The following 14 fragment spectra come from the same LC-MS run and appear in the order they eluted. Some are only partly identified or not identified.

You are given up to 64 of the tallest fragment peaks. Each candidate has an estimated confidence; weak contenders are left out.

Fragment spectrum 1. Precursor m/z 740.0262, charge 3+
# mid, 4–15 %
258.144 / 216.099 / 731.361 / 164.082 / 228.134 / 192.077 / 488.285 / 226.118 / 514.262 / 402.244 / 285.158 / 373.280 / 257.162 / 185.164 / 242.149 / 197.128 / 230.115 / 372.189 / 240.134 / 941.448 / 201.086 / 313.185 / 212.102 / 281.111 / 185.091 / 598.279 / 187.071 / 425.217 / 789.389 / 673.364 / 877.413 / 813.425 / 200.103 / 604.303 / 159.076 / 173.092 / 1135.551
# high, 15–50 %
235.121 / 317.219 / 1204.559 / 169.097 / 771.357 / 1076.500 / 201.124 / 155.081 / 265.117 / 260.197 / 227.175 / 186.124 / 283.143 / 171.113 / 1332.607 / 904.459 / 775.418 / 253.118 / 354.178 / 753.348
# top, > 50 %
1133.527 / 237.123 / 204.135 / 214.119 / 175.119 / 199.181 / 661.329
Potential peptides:
1. AAAASAAEAGIGAAGGDESDEALLK as its M+2 isotope (prob. 0.99)
Calculated monoisotopic mass: 2215.0604 Da; Matched intensity: 37%; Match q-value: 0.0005; Measured neutral mass: 2217.057 Da (M+2 peak); Order not shown by the fragments: E8-G10, G12-A13, G16-D17, S19-A22, L24-K25
Ions assigned: y2 (260.20); y3 (373.28); y7 (775.42); y8 (904.46); y10 (1076.50); y11 (1133.53); y12 (1204.56); y14 (1332.61); b3 (214.12); b4 (285.16); b5 (372.19); b7 (514.26); b10 (771.36); b5-H2O (354.18); b6-H2O (425.22); b10-H2O (753.35); a3 (186.12); a4 (257.16); internal GAA (200.10); internal AAS-H2O (212.10); internal GIG (228.13); internal AAS (230.12); internal AGI (242.15); internal IGAA (313.19)

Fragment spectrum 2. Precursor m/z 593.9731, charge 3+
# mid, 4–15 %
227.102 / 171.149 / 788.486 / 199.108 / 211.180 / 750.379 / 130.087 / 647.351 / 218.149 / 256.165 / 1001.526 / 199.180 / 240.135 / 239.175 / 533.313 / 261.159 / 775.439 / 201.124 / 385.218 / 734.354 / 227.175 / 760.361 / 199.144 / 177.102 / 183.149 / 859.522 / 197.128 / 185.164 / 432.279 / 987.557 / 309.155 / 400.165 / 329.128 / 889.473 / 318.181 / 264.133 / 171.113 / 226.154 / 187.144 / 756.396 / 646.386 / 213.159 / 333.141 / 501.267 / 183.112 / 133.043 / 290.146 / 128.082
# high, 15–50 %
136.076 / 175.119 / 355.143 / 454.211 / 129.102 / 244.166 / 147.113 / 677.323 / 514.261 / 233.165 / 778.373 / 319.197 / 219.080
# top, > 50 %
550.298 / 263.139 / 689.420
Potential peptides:
1. RLDEYTPEEIAAFPK as its M+1 isotope (prob. 0.99)
Calculated monoisotopic mass: 1777.8887 Da; Matched intensity: 28%; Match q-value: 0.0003; Protein: Large ribosomal subunit protein uL13m (MRPL13, H0ZQ73); Measured neutral mass: 1778.897 Da (M+1 peak); Order not shown by the fragments: R1-D3, P7-E8, A11-F13
Ions assigned: y1 (147.11); y2 (244.17); y5 (533.31); y6 (646.39); y7 (775.44); y9 (1001.53); y9++ (501.27); b3 (385.22); b4 (514.26); b5 (677.32); b6 (778.37); y1-H2O (129.10); y1-NH3 (130.09); y2-H2O (226.15); b6-H2O (760.36); a6 (750.38); internal IAA (256.17); Y immonium (136.08)

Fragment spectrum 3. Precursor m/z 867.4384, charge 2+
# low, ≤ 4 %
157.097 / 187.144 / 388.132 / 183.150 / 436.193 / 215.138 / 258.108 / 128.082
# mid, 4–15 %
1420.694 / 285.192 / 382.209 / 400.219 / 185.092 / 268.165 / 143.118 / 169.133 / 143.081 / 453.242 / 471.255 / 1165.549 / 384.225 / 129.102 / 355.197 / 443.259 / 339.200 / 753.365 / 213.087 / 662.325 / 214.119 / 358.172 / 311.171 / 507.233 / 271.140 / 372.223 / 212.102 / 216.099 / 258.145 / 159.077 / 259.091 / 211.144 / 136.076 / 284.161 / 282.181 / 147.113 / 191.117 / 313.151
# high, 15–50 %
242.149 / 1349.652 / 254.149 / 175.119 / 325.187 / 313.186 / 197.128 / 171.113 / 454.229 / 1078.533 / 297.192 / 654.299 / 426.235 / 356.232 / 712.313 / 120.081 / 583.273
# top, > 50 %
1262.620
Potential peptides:
1. GLAAASPSPDLVFATC(cam)R as its M+1 isotope (prob. 0.99)
Calculated monoisotopic mass: 1731.8614 Da; Matched intensity: 57%; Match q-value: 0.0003; Protein: C-factor (LOC100224487, A0A674HN58); Measured neutral mass: 1732.862 Da (M+1 peak); Order not shown by the fragments: G1-L2, P9-L11, T15-C16
Ions assigned: y1 (175.12); y3 (436.19); y4 (507.23); y5 (654.30); y6 (753.37); y9 (1078.53); y10 (1165.55); y11 (1262.62); y12 (1349.65); y13 (1420.69); b2 (171.11); b3 (242.15); b4 (313.19); b5 (384.23); b6 (471.26); b6-H2O (453.24); a2 (143.12); a4 (285.19); a5 (356.23); a6 (443.26); internal AA (143.08); internal SP-CO (157.10); internal AS (159.08); internal SP (185.09); internal PD (213.09); internal AAA (214.12); F immonium (120.08)

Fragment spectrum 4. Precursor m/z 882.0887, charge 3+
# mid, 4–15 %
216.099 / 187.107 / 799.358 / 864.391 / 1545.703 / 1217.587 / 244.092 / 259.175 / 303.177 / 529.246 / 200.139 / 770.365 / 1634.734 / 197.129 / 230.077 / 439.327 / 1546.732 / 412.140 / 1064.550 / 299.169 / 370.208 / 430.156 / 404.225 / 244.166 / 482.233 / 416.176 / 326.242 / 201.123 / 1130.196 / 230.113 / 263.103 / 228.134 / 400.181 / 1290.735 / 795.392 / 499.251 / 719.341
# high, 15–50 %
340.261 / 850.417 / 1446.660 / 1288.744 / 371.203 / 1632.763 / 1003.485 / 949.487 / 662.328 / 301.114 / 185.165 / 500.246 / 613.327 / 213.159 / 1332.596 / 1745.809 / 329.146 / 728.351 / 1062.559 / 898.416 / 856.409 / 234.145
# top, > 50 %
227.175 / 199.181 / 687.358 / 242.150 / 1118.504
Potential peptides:
1. AGLQEGDQVLSVNDVDFQDIEHSK as its M+1 isotope (prob. 0.99)
Calculated monoisotopic mass: 2642.2460 Da; Matched intensity: 44%; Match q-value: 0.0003; Measured neutral mass: 2643.244 Da (M+1 peak); Order not shown by the fragments: A1-L3, G6-Q8, S23-K24
Ions assigned: y2 (234.15); y3 (371.20); y4 (500.25); y5 (613.33); y6 (728.35); y7 (856.41); y8 (1003.49); y9 (1118.50); y10 (1217.59); y11 (1332.60); y12 (1446.66); y13 (1545.70); y14 (1632.76); y15 (1745.81); b3 (242.15); b4 (370.21); b5 (499.25); b8 (799.36); b9 (898.42); b5-NH3 (482.23); internal GLQ (299.17); internal GDQ (301.11); internal VND (329.15); internal GDQV (400.18); internal SVND (416.18); internal QEGD (430.16)

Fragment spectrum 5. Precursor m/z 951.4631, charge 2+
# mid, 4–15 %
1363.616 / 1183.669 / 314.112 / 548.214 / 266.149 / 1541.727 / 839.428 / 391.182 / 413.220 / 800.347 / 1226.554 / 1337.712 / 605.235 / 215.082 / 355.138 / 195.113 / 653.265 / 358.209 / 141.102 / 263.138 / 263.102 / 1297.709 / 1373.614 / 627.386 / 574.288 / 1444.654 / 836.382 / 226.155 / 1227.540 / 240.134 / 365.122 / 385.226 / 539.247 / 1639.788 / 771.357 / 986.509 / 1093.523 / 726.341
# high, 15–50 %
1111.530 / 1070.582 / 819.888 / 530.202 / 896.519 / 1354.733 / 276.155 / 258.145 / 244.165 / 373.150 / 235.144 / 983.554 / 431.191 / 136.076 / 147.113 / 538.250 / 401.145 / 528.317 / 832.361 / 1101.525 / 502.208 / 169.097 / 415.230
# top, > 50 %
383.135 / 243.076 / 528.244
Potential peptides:
1. YVPPAFDPTLFDFDEK as its M+1 isotope (prob. 0.90)
Calculated monoisotopic mass: 1899.8931 Da; Matched intensity: 37%; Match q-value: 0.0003; Measured neutral mass: 1900.912 Da (M+1 peak); Order not shown by the fragments: Y1-V2, P8-L10, F11-D12
Ions assigned: y1 (147.11); y2 (276.16); y3 (391.18); y4 (538.25); y6 (800.35); y9 (1111.53); y10 (1226.55); y11 (1373.61); y12 (1444.65); y13 (1541.73); y13++ (771.36); y14++ (819.89); b2 (263.14); y2-H2O (258.15); y9-H2O (1093.52); a2 (235.14); internal PPA (266.15); internal PPAF (413.22); internal PAFD (431.19); internal PPAFD (528.24); internal PTLFD (574.29); Y immonium (136.08)

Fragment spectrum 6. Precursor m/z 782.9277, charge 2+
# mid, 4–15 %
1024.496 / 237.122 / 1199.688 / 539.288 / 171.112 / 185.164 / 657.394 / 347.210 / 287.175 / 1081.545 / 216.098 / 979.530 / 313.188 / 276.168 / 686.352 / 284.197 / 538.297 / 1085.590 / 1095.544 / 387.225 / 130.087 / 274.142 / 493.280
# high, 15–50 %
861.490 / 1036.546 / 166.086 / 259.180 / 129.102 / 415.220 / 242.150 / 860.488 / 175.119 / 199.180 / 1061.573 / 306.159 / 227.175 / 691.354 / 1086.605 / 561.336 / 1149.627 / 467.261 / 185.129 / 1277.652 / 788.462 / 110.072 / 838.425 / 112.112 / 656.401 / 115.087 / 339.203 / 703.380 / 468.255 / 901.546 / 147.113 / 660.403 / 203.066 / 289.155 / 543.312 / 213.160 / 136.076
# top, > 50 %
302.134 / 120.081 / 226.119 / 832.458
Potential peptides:
1. SDVLLGFPQ(deam)LQAFK as its M+1 isotope (prob. 0.40)
Measured neutral mass: 1563.841 Da (M+1 peak)
Ions assigned: y1 (147.11); y4 (493.28); y7 (832.46); y8 (979.53); y9 (1036.55); y10 (1149.63); b2 (203.07); b3 (302.13); b4 (415.22); y1-H2O (129.10); y1-NH3 (130.09); y3-H2O (347.21); a3 (274.14); a4 (387.23); internal LLG (284.20); internal LQA (313.19); internal PQ(deam)LQAF (686.35); F immonium (120.08)

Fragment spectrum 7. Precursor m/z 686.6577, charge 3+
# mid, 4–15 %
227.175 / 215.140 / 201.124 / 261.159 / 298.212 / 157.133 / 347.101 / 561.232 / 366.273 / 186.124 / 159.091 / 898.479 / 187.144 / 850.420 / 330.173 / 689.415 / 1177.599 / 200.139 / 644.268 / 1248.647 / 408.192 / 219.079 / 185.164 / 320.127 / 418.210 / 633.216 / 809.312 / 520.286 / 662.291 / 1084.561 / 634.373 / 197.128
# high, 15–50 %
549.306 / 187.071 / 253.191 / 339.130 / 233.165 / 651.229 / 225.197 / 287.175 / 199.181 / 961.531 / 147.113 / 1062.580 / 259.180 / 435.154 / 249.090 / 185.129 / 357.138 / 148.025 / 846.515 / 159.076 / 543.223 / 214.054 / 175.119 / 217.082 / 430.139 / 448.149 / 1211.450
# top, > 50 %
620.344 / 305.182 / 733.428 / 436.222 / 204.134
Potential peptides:
1. ADC(cam)TITM(ox)ADTDLLALMTGK as its M+1 isotope (prob. 0.99)
Calculated monoisotopic mass: 2055.9527 Da; Matched intensity: 70%; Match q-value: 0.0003; Protein: Sterol carrier protein 2 (SCP2, H0ZFP9); Measured neutral mass: 2056.951 Da (M+1 peak); Order not shown by the fragments: A1-D2, T6-M7
Ions assigned: y1 (147.11); y2 (204.13); y3 (305.18); y4 (436.22); y5 (549.31); y6 (620.34); y7 (733.43); y8 (846.52); y9 (961.53); y10 (1062.58); y11 (1177.60); y12 (1248.65); b2 (187.07); b3 (347.10); b4 (448.15); b5 (561.23); b7 (809.31); b11 (1211.45); y2-H2O (186.12); y3-H2O (287.18); y4-H2O (418.21); b4-H2O (430.14); b5-H2O (543.22); b6-H2O (644.27); a2 (159.08); internal LA-CO (157.13); internal LA (185.13); internal TI-CO (187.14); internal TI-H2O (197.13); internal LL-CO (199.18); internal TI (215.14); internal DT (217.08); internal M(ox)A (219.08); internal LL (227.18); internal TM(ox) (249.09); internal LLA (298.21); internal TM(ox)A (320.13); internal TM(ox)AD (435.15)

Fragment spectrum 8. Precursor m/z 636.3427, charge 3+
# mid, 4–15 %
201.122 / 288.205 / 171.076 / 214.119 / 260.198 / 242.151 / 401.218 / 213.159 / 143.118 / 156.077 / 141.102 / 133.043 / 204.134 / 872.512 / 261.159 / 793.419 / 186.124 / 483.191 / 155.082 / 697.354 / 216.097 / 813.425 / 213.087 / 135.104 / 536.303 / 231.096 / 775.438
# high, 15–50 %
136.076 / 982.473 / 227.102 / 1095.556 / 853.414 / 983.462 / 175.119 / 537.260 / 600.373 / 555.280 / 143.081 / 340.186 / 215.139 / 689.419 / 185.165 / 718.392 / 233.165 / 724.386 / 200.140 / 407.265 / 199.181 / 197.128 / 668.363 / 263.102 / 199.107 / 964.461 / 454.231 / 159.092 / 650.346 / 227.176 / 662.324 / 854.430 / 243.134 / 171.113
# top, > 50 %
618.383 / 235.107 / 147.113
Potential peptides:
1. AAPEINTLIEESTEFIK as its M+2 isotope (prob. 0.90)
Calculated monoisotopic mass: 1903.9779 Da; Matched intensity: 27%; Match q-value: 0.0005; Protein: FUN14 domain containing 1 (FUNDC1, A0A674GVD2); Measured neutral mass: 1906.006 Da (M+2 peak); Order not shown by the fragments: P3-T7, S12-T13
Ions assigned: y1 (147.11); y2 (260.20); y3 (407.27); y3++ (204.13); y4 (536.30); y6 (724.39); y8 (982.47); y9 (1095.56); b2 (143.08); b7 (697.35); y8-H2O (964.46); b8-NH3 (793.42); internal PEI (340.19); internal PEIN (454.23); internal PEINT (555.28); internal PEINTL (668.36)

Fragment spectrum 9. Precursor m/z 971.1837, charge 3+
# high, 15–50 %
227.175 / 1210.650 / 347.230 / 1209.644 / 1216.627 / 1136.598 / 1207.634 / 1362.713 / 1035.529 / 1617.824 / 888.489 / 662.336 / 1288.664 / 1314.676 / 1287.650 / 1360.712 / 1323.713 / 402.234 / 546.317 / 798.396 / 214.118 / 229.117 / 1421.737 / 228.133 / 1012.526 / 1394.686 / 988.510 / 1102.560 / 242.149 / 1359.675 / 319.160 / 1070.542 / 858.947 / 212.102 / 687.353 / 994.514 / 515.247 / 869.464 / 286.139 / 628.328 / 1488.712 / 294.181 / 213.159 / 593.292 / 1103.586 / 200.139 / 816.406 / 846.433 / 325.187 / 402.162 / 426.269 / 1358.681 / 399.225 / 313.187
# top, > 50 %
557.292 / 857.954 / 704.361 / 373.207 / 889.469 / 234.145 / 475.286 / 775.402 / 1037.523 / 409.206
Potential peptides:
1. IIDSQASTPVPSPPVDVATFLAFPSPEK as its M+1 isotope (prob. 0.99)
Calculated monoisotopic mass: 2909.5062 Da; Matched intensity: 37%; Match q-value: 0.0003; Protein: Ran GTPase-activating protein 1 (RANGAP1, A0A674HAB4); Measured neutral mass: 2910.529 Da (M+1 peak); Order not shown by the fragments: D3-Q5, S7-T8, P9-V10, P11-S12, P13-V15, D16-V17, T19-F20, F23-S25, P26-K28
Ions assigned: y3 (373.21); y6 (704.36); y7 (775.40); y8 (888.49); y10 (1136.60); y11 (1207.63); y13 (1421.74); y16++ (857.95); b2 (227.18); b5 (557.29); b6 (628.33); b8 (816.41); b10 (1012.53); b8-H2O (798.40); b10-H2O (994.51); internal STP (286.14); internal PVP (294.18); internal DSQA (402.16); internal PPVD (409.21); internal PSPPVD (593.29)

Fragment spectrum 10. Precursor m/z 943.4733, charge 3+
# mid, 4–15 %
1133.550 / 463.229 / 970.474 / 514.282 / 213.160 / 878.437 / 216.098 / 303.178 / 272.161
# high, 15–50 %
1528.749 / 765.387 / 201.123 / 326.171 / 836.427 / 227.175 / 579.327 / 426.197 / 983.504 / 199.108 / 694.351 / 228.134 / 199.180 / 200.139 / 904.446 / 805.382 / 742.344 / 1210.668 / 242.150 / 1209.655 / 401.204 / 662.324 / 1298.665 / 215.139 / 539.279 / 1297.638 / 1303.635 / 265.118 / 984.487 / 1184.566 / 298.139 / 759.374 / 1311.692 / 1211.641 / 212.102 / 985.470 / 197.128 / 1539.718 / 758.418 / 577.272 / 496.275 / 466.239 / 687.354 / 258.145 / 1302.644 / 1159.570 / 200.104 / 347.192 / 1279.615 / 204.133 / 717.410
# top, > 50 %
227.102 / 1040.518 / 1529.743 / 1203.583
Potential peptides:
1. TVAEIMNPEAQLPEVYGFAADLYQR as its M+3 isotope (prob. 0.99)
Calculated monoisotopic mass: 2824.3742 Da; Matched intensity: 50%; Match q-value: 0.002; Protein: IQ motif containing GTPase activating protein 1 (IQGAP1, H0ZJI3); Measured neutral mass: 2827.398 Da (M+3 peak); Order not shown by the fragments: T1-V2, M6-N7, P8-E9, A10-Q11, P13-E14, Q24-R25
Ions assigned: y2 (303.18); y3 (466.24); y4 (579.33); y5 (694.35); y6 (765.39); y7 (836.43); y8 (983.50); y9 (1040.52); y10 (1203.58); y11 (1302.64); y13 (1528.75); b2 (201.12); b3 (272.16); b4 (401.20); b5 (514.28); b7 (759.37); b9 (985.47); b11 (1184.57); b12 (1297.64); b5-H2O (496.28); b7-NH3 (742.34); internal PEA (298.14); internal PEV (326.17); internal PEAQ (426.20); internal PEAQL (539.28); y13 M+1 (1529.74)

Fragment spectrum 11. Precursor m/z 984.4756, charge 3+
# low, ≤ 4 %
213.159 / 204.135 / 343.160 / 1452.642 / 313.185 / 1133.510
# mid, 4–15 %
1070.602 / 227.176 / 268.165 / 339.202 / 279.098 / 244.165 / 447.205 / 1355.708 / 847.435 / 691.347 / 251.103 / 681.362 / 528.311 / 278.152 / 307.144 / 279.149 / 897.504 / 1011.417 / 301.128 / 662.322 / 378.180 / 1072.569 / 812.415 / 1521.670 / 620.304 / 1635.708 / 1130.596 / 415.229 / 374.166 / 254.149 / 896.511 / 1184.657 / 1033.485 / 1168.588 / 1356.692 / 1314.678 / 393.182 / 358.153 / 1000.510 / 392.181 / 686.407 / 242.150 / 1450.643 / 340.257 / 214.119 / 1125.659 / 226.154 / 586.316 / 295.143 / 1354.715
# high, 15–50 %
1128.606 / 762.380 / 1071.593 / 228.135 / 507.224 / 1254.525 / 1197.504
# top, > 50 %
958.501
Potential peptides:
1. DYLM(ox)STHFWGPVANWGLPVAAINDMK as its M+2 isotope (prob. 0.90)
2. DYLMSTH(ox)FWGPVANWGLPVAAINDMK as its M+2 isotope (prob. 0.05)
The peaks do not settle the modification site.
Calculated monoisotopic mass: 2948.3990 Da; Matched intensity: 61%; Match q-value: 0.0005; Protein: Mitochondrial pyruvate carrier (B5FZS4); Measured neutral mass: 2950.405 Da (M+2 peak); Order not shown by the fragments: D1-Y2, M4-F8, P11-V12, P18-V19, M25-K26
Ions assigned (top candidate): y2 (278.15); y3 (393.18); y4 (507.22); y5 (620.30); y6 (691.35); y7 (762.38); y9 (958.50); y10 (1071.59); y11 (1128.61); y12 (1314.68); b2 (279.10); b3 (392.18); b8 (1011.42); b9 (1197.50); b10 (1254.53); b12 (1450.64); b13 (1521.67); b14 (1635.71); b3-H2O (374.17); b9-CH4SO (1133.51); a2 (251.10); internal IN (228.14); internal VAA (242.15); internal GPV (254.15); internal PVA (268.17); internal NW (301.13); internal PVAA (339.20); internal IND (343.16); internal NWG (358.15)

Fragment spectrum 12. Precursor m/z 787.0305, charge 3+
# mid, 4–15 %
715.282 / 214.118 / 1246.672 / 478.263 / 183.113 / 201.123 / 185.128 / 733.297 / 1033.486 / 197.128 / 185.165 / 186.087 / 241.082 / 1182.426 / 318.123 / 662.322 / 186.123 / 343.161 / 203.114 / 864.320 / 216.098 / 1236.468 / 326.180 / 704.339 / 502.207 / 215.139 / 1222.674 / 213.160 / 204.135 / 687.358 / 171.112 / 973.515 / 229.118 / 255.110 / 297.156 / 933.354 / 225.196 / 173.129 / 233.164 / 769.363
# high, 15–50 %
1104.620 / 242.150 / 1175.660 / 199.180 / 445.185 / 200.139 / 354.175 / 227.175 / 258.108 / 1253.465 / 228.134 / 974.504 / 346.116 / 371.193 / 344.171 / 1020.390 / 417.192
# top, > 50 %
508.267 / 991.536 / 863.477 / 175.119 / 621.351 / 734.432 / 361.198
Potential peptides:
1. AGGC(cam)VGGSSMSC(cam)AALQELLFWR as its M+2 isotope (prob. 0.99)
Calculated monoisotopic mass: 2356.0762 Da; Matched intensity: 73%; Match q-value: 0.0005; Protein: Reticulon (A0A674GB85); Measured neutral mass: 2358.070 Da (M+2 peak); Order not shown by the fragments: A1-G3, G7-S9, M10-A13
Ions assigned: y1 (175.12); y2 (361.20); y3 (508.27); y4 (621.35); y5 (734.43); y6 (863.48); y7 (991.54); y8 (1104.62); y9 (1175.66); b3 (186.09); b4 (346.12); b5 (445.19); b6 (502.21); b9 (733.30); b13 (1182.43); b14 (1253.47); y2-NH3 (344.17); y7-H2O (973.52); y7-NH3 (974.50); b9-H2O (715.28); b11-H2O (933.35); a4 (318.12); a5 (417.19); internal AL (185.13); internal LL-CO (199.18); internal VGG (214.12); internal LL (227.18); internal LQ (242.15); internal QE (258.11); internal LQE (371.19)

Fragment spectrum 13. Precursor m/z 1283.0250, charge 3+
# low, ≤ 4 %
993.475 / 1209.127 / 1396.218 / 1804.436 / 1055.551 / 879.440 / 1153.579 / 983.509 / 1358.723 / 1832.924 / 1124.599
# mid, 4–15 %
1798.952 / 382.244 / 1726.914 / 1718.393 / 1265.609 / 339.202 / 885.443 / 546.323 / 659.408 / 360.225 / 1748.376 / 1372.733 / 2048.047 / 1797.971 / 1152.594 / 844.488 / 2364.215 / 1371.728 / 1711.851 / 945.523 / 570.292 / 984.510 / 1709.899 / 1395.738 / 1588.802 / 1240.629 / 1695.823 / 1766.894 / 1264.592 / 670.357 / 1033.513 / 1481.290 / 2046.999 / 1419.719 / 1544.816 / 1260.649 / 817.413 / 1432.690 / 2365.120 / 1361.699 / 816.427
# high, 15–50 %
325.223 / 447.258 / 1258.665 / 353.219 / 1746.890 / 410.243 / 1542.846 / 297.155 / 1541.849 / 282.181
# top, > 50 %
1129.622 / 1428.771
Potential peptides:
1. APALGPYSQAVLVDRTMYIAGQ(deam)IGLEPSTGQLVSGGVK as its M+2 isotope (prob. 0.85)
Calculated monoisotopic mass: 3844.0081 Da; Matched intensity: 71%; Protein: 2-iminobutanoate/2-iminopropanoate deaminase (RIDA, A0A674GFP9); Measured neutral mass: 3846.053 Da (M+2 peak); Order not shown by the fragments: A1-L4, P6-Y7, A10-V11, L12-I19, A20-Q22, G24-L25, P27-S28, G30-Q31, G35-K38
Ions assigned: y4 (360.23); y5 (447.26); y6 (546.32); y7 (659.41); y9 (844.49); y10 (945.52); y12 (1129.62); y13 (1258.67); y15 (1428.77); y16 (1541.85); y19 (1798.95); y27++ (1395.74); y30++ (1544.82); y33++ (1718.39); y34++ (1746.89); b4 (353.22); b5 (410.24); b7 (670.36); b9 (885.44); b11 (1055.55); b22++ (1152.59); b23++ (1209.13); y18-H2O (1709.90); a4 (325.22); a5 (382.24); internal PAL (282.18); internal PALG (339.20); y16 M+1 (1542.85)

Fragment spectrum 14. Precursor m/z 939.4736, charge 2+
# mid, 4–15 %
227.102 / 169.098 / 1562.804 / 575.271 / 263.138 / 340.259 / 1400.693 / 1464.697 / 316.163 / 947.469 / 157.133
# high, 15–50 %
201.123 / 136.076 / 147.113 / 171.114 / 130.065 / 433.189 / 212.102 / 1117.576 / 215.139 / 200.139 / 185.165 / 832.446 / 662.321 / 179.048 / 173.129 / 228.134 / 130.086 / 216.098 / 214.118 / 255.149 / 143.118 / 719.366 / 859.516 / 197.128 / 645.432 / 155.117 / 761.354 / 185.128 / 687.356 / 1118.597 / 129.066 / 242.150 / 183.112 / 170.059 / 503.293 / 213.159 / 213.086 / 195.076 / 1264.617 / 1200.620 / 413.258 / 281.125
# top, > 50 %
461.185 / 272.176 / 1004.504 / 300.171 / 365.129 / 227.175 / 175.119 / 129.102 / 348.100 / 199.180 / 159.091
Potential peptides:
1. WLLAEM(ox)LGDLSESQLR as its M+1 isotope (prob. 0.99)
Calculated monoisotopic mass: 1875.9400 Da; Matched intensity: 27%; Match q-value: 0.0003; Measured neutral mass: 1876.933 Da (M+1 peak); Order not shown by the fragments: W1-L2, A4-E5, S11-E12, S13-L15
Ions assigned: y1 (175.12); y4 (503.29); y6 (719.37); y7 (832.45); y8 (947.47); y9 (1004.50); y10 (1117.58); y11 (1264.62); y13 (1464.70); b2 (300.17); b3 (413.26); y11-CH4SO (1200.62); y13-CH4SO (1400.69); a2 (272.18); W immonium (159.09)

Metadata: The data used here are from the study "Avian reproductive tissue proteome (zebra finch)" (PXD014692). Origin (species): Taeniopygia guttata. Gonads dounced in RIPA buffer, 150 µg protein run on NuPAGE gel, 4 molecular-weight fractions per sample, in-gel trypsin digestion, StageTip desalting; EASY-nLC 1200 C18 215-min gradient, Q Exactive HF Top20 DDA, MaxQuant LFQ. Conditions of this sample: run type: fraction series; extract: RIPA buffer protein extract, SDS-PAGE in-gel tryptic digest. Cleavage enzyme: trypsin. Fragmentation was carried out by HCD.